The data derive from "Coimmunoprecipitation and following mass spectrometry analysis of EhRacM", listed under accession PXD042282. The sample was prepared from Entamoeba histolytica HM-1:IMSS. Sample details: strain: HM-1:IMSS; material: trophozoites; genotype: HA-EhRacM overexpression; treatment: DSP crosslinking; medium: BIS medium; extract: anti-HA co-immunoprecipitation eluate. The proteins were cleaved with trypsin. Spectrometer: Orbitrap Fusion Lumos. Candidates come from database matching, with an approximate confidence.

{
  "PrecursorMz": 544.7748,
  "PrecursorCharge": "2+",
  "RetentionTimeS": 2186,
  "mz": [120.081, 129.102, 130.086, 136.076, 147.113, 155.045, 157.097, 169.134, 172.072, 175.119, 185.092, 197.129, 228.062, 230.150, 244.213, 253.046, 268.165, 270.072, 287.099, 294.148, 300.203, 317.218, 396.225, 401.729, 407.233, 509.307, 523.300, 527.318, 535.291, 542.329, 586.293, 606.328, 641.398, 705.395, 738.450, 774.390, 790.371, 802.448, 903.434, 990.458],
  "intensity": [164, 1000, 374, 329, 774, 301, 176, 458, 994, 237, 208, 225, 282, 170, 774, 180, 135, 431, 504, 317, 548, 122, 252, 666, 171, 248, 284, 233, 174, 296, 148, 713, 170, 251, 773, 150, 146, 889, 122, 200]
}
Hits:
#1 NGDPVAQIM[Oxidation]K [99%]
Mods: oxidation on M9; Calculated monoisotopic mass: 1087.5332 Da; Error: +1.7 ppm; Protein: NADP-dependent alcohol dehydrogenase, putative (EHI_107210, C4M162); Location: 226-235; Protein's organism: Entamoeba histolytica; Order taken from the database: N1-G2
Ion assignments: 129.102 is y1-H2O, 172.072 is b2, 802.448 is y7, 147.113 is y1, 738.450 is y7-CH4SO, 606.328 is y5, 401.729 is y7 2+, 287.099 is b3, 169.134 is int PV-CO, 270.072 is b3-NH3, 130.086 is y1-NH3, 294.148 is y2, 155.045 is b2-NH3, 542.329 is y5-CH4SO, 396.225 is int PVAQ, 705.395 is y6, 509.307 is int PVAQI, 197.129 is int PV, 535.291 is y4, 407.233 is y3, 641.398 is y6-CH4SO, 230.150 is y2-CH4SO, 268.165 is int PVA